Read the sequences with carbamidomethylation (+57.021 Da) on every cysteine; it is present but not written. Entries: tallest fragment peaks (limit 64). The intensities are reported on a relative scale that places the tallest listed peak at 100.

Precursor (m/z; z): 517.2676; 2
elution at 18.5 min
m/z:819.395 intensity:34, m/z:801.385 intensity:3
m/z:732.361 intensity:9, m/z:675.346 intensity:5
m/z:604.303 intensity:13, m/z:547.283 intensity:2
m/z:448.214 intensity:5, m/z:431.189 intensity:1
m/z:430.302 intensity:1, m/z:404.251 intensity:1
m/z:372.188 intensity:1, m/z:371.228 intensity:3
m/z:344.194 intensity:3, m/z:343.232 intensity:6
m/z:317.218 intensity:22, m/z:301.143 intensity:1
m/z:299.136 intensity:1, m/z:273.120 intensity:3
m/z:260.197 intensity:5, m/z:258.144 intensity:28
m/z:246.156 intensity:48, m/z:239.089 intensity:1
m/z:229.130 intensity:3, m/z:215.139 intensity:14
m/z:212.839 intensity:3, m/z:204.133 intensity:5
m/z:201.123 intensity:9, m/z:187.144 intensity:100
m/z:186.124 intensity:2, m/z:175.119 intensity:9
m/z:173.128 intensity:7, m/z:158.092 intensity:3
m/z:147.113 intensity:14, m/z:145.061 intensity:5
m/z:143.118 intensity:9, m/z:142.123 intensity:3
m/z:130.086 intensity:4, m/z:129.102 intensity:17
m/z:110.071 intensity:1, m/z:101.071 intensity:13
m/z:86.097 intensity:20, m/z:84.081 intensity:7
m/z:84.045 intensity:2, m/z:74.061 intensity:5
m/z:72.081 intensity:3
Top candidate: TLSGAGVSDAR (prob. 99%)
PTMs: none | Formula: C41H72N14O17 | Monoisotopic mass: 1032.5200 Da | Mass error: +0.6 ppm | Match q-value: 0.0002 | Measured neutral mass: 1032.521 Da | Order not shown by the fragments: T1-L2, S8-D9
Annotated peaks: 175.119 -> y1+; 246.156 -> y2+; 448.214 -> y4+; 547.283 -> y5+; 604.303 -> y6+; 675.346 -> y7+; 732.361 -> y8+; 819.395 -> y9+; 215.139 -> b2+; 158.092 -> y1-NH3+; 229.130 -> y2-NH3+; 431.189 -> y4-NH3+; 801.385 -> y9-H2O+; 74.061 -> a1+; 187.144 -> a2+; 145.061 -> internal SG; 173.128 -> internal LS-CO; 201.123 -> internal LS; 258.144 -> internal LSG; 273.120 -> internal SGAG; 72.081 -> imm V; 86.097 -> imm L/I

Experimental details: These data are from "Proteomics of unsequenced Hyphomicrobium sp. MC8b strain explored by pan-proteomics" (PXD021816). Biological source: Hyphomicrobium sp. MC8b. Proteins were proteolysed with trypsin. Instrument | Q Exactive HF.